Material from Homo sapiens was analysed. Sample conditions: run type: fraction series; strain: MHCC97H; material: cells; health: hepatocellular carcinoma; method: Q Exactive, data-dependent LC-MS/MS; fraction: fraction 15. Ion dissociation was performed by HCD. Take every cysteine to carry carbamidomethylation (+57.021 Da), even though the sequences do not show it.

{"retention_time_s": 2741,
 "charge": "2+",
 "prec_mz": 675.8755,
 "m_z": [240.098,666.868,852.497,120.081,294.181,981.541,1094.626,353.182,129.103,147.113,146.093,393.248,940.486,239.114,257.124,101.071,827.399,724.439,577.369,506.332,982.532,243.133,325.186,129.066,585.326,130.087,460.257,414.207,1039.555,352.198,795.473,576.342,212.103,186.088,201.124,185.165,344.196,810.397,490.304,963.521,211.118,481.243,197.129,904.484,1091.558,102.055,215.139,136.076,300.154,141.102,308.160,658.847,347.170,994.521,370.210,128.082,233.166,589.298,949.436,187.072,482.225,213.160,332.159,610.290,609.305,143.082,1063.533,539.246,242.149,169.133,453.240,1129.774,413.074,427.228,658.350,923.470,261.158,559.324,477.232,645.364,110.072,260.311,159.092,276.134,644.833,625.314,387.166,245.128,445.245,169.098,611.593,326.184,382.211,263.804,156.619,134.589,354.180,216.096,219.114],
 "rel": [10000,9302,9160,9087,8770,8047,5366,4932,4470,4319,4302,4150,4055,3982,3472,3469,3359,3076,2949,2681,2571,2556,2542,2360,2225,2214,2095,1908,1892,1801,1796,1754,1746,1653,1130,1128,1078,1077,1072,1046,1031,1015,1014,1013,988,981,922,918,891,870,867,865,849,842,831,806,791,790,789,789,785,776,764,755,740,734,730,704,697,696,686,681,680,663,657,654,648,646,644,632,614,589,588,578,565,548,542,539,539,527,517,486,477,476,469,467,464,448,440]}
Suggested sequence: QQLEGAFALVFK [confident, 99%]
Modified residues: none; Chemical formula: C64H99N15O17; Precursor error: +1.6 ppm; Precursor neutral mass: 1349.736 Da; Order not fixed by the main ion series: none
Matched peaks:
- 101.07: a(1)
- 102.06: imm. E
- 120.08: imm. F
- 129.07: internal-GA
- 129.10: y(1)-H2O
- 130.09: y(1)-NH3
- 147.11: y(1)
- 185.17: internal-LV-CO
- 187.07: internal-EG
- 213.16: internal-LV
- 215.14: internal-LE-CO
- 219.11: internal-AF
- 239.11: b(2)-H2O
- 240.10: b(2)-NH3
- 242.15: internal-QL
- 243.13: internal-LE
- 257.12: b(2)
- 276.13: internal-GAF
- 294.18: y(2)
- 300.15: internal-LEG
- 347.17: internal-GAFA
- 352.20: b(3)-H2O
- 353.18: b(3)-NH3
- 370.21: b(3)
- 393.25: y(3)
- 481.24: b(4)-H2O
- 482.23: b(4)-NH3
- 506.33: y(4)
- 539.25: b(5)-NH3
- 577.37: y(5)
- 609.31: b(6)-H2O
- 666.87: parent-H2O²⁺
- 724.44: y(6)
- 795.47: y(7)
- 827.40: b(8)-H2O
- 852.50: y(8)
- 940.49: b(9)-H2O
- 963.52: y(9)-H2O
- 981.54: y(9)
- 1039.56: b(10)-H2O
- 1094.63: y(10)